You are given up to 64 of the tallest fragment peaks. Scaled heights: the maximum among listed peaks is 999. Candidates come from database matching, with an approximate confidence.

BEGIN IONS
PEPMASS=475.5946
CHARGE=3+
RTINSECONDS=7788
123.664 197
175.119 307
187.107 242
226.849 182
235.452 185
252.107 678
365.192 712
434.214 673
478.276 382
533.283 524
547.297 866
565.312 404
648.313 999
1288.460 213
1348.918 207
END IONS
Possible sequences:
1) [Carbamyl]-AHLLSLVDVMQR, probability 90%
Modified residues: carbamylation on the N-terminus
Molecular formula: C61H105N19O18S
Calculated mass: 1423.7606 Da
Mass error: +1.0 ppm
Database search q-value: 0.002
From protein: von Willebrand factor (VWF, P04275)
Location: 1752-1763
Precursor neutral mass: 1423.762 Da
Residues the ladder does not order: A1-H2, L6-V7, M10-Q11
Matched peaks:
648.31 → y5
547.30 → b5-H2O
365.19 → b3
252.11 → b2
434.21 → y3
533.28 → y4
565.31 → b5
478.28 → b4
175.12 → y1

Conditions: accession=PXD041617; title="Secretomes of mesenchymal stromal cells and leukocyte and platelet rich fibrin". Organism of origin: Homo sapiens. The study compares the secreted proteome of human bone marrow mesenchymal stromal cells with that of leukocyte- and platelet-rich fibrin, an established growth-factor therapy, in the context of wound healing and regeneration. Conditioned media from three donors per group were analysed by label-free quantitative proteomics, with an additional pooled sample per group. The protease here was trypsin. Note that the data were acquired on LTQ Orbitrap Elite with HCD fragmentation.